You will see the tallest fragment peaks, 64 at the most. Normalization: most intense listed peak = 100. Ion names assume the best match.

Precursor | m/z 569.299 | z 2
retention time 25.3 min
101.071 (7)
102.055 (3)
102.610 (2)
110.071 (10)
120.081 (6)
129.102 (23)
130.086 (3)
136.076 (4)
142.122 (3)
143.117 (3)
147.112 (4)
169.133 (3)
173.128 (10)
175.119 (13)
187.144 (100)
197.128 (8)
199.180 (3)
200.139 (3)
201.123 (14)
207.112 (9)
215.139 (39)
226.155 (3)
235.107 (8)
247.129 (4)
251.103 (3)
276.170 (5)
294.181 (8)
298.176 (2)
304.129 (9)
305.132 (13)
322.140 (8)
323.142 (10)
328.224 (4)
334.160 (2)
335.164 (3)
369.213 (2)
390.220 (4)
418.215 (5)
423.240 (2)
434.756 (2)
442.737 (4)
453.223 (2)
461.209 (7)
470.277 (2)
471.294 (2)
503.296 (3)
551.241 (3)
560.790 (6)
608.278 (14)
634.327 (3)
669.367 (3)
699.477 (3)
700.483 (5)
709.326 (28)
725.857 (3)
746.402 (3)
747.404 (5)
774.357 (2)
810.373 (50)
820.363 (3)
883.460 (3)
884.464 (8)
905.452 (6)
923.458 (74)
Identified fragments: 120.081 Imm-F; 175.119 y1; 187.144 a2; 197.128 b2-H2O; 215.139 b2; 328.224 b3; 453.223 y8-H2O++; 461.209 y4; 560.790 parent-NH3++; 608.278 y5; 709.326 y6; 810.373 y7; 905.452 y8-H2O; 923.458 y8
Top hit: TILTTFNGDR
Reliability: 99%
Other contenders: none close
Modifications: none | Matched intensity: 59% | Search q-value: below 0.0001 | Protein match: PpiC-type peptidyl-prolyl cis-trans isomerase (Amuc_0289, B2UMS5) | Protein positions: 165-174 | Observed mass: 1136.583 Da

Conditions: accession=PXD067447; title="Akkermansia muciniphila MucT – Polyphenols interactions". Taxon: Akkermansia muciniphila ATCC BAA-835. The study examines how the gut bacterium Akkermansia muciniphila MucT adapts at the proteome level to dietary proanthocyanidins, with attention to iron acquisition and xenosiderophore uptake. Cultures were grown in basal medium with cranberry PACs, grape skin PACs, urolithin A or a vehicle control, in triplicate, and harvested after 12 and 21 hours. Peptides were generated by digestion with trypsin. Instrument = Orbitrap Exploris 480; fragmentation = HCD.